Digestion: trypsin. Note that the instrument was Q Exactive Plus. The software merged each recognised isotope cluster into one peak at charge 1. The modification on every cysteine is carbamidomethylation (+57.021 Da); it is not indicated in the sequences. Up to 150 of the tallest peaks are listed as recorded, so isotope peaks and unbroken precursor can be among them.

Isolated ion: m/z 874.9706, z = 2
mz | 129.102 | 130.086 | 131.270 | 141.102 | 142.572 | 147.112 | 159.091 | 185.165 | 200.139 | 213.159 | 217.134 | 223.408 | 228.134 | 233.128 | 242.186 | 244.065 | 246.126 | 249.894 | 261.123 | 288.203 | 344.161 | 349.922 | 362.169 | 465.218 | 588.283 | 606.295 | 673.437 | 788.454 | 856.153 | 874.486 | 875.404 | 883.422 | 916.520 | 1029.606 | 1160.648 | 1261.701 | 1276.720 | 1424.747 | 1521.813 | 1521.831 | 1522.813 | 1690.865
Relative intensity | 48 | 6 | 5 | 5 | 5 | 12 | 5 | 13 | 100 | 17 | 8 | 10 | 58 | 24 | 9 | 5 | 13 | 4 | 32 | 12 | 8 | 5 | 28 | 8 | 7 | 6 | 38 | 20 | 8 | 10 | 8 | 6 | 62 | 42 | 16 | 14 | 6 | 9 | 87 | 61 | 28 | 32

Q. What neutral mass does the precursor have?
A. Result 1747.927 Da; calc: (m/z − 1.00728) × 2.

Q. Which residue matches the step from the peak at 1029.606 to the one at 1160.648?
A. The gap equals 131.042 and corresponds to methionine (M), which has a residue mass of 131.040.

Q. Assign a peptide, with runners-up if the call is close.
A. NIPYTMLGAN[Deamidated]GSILRK, probability 0.99

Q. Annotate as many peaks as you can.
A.
y1 +K: 147.112
y6: 673.437
y7 +N[Deamidated]: 788.454
y9 +GA: 916.520
y10 +L: 1029.606
y11 +M: 1160.648
y12 +T: 1261.701
y13 +Y: 1424.747
y14 +P: 1521.813
b2 +NI: 228.134
y1-H2O: 129.102
y1-NH3: 130.086
a2: 200.139
internal PY-CO: 233.128
internal PY: 261.123
internal PYT-H2O: 344.161
internal PYT: 362.169
internal PYTML: 606.295
y14 isotope: 1522.813

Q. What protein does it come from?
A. Putative rhodanese sulfurtransferase (NVIE_025130, A0A060HUL3), residues 215 to 230.

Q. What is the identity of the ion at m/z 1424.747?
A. It is y13 at m/z 1424.747: the last 13 residues (YTMLGANGSILRK), charge 1+.

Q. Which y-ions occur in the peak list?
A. y1, y6, y7, y9, y10, y11, y12, y13 and y14.

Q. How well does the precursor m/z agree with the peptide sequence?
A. The theoretical m/z is 874.9718, which gives an error of -1.4 ppm.